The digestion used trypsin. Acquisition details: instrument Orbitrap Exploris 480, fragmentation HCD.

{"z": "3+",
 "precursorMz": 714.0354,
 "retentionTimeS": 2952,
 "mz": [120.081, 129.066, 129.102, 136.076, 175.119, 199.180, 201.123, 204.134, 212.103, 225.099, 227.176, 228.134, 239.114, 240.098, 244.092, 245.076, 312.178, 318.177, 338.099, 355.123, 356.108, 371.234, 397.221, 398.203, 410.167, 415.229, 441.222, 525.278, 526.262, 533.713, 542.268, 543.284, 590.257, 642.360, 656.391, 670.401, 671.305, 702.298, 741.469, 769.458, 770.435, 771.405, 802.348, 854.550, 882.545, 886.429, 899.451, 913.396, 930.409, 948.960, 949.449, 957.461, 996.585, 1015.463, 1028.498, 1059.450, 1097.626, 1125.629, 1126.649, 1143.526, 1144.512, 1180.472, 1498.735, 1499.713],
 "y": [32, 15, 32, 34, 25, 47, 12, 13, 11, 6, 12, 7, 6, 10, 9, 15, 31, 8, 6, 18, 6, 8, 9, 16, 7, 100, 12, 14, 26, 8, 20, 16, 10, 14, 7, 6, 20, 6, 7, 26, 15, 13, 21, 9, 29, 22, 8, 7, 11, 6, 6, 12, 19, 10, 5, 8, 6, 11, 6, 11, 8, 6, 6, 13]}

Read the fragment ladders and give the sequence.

The precursor appears at m/z 714.0354 with charge 3+; its neutral mass is 2139.084 Da.

y ladder (C-terminus first), start = water + proton (19.018):
y2 204.134: +185.116 = possibly G + K
y3 318.177: +114.043 = N
y4 415.229: +97.052 = P
y5 543.284: +128.055 = Q
y6 642.360: +99.076 = V
y7 771.405: +129.045 = E
y8 886.429: +115.024 = D
y9 1015.463: +129.034 = E
y10 1144.512: +129.049 = E
What remains between the final y ion and the whole peptide (MH+)? 995.58 = an unread stretch

We read the b series from the N-terminus, starting from a proton (1.007):
b2 227.176: +226.169 = a gap consistent with L/I + L/I
b? 769.458: +542.282 = an unread stretch
b? 882.545: +113.087 = L/I
b? 996.585: +114.040 = N
b? 1125.629: +129.044 = E
b? 1498.735: +373.106 = an unread stretch

Putting the steps together: (226.169 Da)(542.282 Da)LNEEDEVQPN(185.116 Da). This is not a full sequence. L stands for leucine or isoleucine, which have the same mass.

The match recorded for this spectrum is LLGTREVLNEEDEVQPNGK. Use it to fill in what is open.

226.169 = LL (calculated 226.168)
542.282 = GTREV (calculated 542.281)
185.116 = GK (calculated 185.116)
Its calculated mass is 2139.081 Da, and the precursor gives 2139.084.

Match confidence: 0.99
Interpreted peaks: y_4 at 415.229; a_2 at 199.180; y_1-H2O at 129.102; b_8 at 882.545; b_7 at 769.458; y_5-NH3 at 526.262; y_8 at 886.429; b_9 at 996.585; y_4-NH3 at 398.203; y_5 at 543.284; internal ED at 245.076; y_6 at 642.360; y_2 at 204.134; y_7 at 771.405; b_2 at 227.176; y_17²⁺ at 957.461; b_10 at 1125.629; internal PN at 212.103; y_9 at 1015.463; y_4-H2O at 397.221; internal NE at 244.092; a_8 at 854.550; y_10 at 1144.512; y_3 at 318.177; internal LN at 228.134; y_17-NH3²⁺ at 948.960; a_10 at 1097.626; b_13 at 1498.735
Likely co-fragmented peptide: QQDMISHDELMVHEETVKNDEEQMETHER (5+, m/z 714.32): y_1 at 175.119; y_3 at 441.222; y_4 at 542.268; y_6 at 802.348; y_7 at 930.409; y_8 at 1059.450